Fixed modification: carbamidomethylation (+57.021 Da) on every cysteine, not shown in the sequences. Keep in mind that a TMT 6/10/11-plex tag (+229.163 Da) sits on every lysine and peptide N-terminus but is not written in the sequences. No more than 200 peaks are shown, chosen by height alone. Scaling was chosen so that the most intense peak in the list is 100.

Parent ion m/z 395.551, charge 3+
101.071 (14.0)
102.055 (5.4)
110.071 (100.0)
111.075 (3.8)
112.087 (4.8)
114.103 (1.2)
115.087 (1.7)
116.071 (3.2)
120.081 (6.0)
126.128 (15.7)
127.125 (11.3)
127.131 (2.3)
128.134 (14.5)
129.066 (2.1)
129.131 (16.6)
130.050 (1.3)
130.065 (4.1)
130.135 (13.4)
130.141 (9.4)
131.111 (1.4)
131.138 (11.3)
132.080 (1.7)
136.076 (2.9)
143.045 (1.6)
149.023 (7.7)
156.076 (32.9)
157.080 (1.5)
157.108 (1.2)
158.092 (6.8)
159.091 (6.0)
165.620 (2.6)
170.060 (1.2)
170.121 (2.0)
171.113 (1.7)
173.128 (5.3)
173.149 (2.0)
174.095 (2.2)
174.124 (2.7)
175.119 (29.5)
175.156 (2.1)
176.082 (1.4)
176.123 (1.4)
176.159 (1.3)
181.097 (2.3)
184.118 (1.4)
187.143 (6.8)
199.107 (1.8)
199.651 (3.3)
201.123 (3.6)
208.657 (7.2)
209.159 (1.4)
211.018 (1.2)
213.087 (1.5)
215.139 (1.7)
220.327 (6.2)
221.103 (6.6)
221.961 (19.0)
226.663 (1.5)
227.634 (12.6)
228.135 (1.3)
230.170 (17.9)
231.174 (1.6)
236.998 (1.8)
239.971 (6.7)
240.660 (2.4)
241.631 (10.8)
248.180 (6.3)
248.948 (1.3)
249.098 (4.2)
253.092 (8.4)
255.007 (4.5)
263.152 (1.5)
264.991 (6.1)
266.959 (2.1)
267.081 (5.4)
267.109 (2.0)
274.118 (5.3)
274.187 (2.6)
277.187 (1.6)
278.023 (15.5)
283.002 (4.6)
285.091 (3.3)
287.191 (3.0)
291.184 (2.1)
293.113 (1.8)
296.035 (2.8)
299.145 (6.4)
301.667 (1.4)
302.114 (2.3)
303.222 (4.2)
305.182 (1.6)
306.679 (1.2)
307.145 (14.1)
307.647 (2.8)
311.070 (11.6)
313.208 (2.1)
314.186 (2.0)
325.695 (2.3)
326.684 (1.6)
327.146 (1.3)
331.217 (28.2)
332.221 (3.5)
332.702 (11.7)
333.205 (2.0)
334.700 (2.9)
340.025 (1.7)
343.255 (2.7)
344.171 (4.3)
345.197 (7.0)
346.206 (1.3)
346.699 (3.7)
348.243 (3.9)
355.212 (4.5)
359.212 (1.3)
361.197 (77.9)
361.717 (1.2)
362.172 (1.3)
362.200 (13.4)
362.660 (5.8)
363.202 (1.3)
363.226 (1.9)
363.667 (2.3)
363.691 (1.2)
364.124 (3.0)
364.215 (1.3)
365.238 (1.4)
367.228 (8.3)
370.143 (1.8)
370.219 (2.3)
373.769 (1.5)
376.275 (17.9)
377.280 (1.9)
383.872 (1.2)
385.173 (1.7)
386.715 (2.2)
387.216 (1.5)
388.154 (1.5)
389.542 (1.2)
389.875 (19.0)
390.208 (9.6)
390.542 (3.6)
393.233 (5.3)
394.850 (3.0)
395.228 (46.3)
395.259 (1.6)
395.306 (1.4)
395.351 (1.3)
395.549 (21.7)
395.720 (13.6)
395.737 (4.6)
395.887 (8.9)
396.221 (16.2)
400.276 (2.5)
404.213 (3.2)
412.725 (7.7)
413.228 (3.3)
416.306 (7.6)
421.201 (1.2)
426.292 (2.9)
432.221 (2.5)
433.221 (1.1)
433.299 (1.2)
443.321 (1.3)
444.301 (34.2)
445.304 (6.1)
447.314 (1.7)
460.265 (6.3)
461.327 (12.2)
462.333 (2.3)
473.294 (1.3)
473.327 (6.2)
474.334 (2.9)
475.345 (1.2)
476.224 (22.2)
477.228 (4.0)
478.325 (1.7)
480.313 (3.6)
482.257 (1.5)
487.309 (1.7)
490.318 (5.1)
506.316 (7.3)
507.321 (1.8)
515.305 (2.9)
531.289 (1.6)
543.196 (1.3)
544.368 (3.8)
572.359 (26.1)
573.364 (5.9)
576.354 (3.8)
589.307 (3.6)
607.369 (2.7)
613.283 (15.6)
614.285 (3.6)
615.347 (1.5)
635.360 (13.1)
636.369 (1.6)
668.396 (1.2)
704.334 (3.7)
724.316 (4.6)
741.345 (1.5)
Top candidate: TIQHDWR (confidence 99%)
Chemical formula: C50[13C]4H82N15[15N]O14; Calculated monoisotopic mass: 1183.6301 Da; Bond coverage: 6 of 6; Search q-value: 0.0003
Fragment annotation:
110.07  imm(H)
361.20  y2+
444.30  b2+
175.12  y1+
331.22  b1+
572.36  b3+
476.22  y3+
395.55  p+++
389.88  p-NH3+++
230.17  whole tag
129.13  tag reporter
126.13  tag reporter
613.28  y4+
128.13  tag reporter
307.15  y4++
101.07  imm(Q)
362.20  y2+ M+1
130.14  tag reporter
127.13  tag reporter
131.14  tag reporter
390.21  p-NH3+++ M+1
130.14  tag reporter
395.89  p+++ M+1
253.09  int HD
412.73  b5++
416.31  a2+
158.09  y1-NH3+
445.30  b2+ M+1
159.09  imm(W)
573.36  b3+ M+1
362.66  y5-NH3++
274.12  int DW-CO
112.09  imm(R-NH3)
724.32  y5-NH3+
355.21  b4++
344.17  y2-NH3+
303.22  a1+
477.23  y3+ M+1
111.08  imm(H) M+1
544.37  a3+
346.70  b4-NH3++
390.54  p-NH3+++ M+2
614.29  y4+ M+1
332.22  b1+ M+1
413.23  b5++ M+1
404.21  b5-NH3++
426.29  b2-H2O+
307.65  y4++ M+1
127.13  tag reporter
302.11  int DW
231.17  whole tag M+1
741.35  y5+
176.12  y1+ M+1
363.20  y2+ M+2
362.17  y5-H2O++
346.21  b4-H2O++
157.11  y1-H2O+
389.54  p-H2O+++

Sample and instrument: The specimen is from Oceanidesulfovibrio marinus. Recorded for this sample: run type: fraction series; strain: CS1; material: cells. The sample was digested using trypsin. Recorded with HCD fragmentation (instrument: Q Exactive Plus).